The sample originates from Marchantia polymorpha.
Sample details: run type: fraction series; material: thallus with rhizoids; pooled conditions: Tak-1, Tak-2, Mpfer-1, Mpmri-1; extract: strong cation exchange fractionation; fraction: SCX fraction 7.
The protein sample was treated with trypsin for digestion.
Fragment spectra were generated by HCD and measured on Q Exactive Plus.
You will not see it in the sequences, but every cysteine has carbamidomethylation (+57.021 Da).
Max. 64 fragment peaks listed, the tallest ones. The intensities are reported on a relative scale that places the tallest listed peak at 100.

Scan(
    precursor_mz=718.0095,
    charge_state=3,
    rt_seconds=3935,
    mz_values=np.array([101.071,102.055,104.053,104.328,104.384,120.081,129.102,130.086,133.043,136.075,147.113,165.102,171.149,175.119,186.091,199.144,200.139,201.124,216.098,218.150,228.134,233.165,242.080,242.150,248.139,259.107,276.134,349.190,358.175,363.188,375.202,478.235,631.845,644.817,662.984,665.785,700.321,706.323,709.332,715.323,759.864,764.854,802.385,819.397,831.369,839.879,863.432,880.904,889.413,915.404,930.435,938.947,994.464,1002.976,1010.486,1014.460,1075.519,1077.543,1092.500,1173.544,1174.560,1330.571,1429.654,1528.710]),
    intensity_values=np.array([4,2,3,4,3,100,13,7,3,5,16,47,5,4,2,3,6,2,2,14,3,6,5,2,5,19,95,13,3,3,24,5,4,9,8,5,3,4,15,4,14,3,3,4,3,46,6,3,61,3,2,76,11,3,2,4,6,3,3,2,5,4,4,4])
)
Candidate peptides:
1. FQVVCTEGRPDNTGLEMAK: almost certain
Mods: only the fixed ones; Theoretical neutral mass: 2151.0089 Da; Mass error: -1.0 ppm; Backbone bonds with an ion: 12 of 18; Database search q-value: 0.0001; Order not shown by the fragments: T6-E7, G8-P10, N12-L15
Peaks accounted for:
147.113	y1
218.150	y2
349.190	y3
478.235	y4
863.432	y8
644.817	y12²⁺
759.864	y14²⁺
839.879	y15²⁺
889.413	y16²⁺
938.947	y17²⁺
1002.976	y18²⁺
276.134	b2
375.202	b3
1174.560	b10
129.102	y1-H2O
130.086	y1-NH3
200.139	y2-H2O
201.124	y2-NH3
831.369	y15-NH3²⁺
880.904	y16-NH3²⁺
930.435	y17-NH3²⁺
259.107	b2-NH3
358.175	b3-NH3
248.139	a2
171.149	internal VV-CO
199.144	internal VV
216.098	internal NT
228.134	internal QV
101.071	imm(Q)
102.055	imm(E)
104.053	imm(M)
120.081	imm(F)
133.043	imm(C(cam))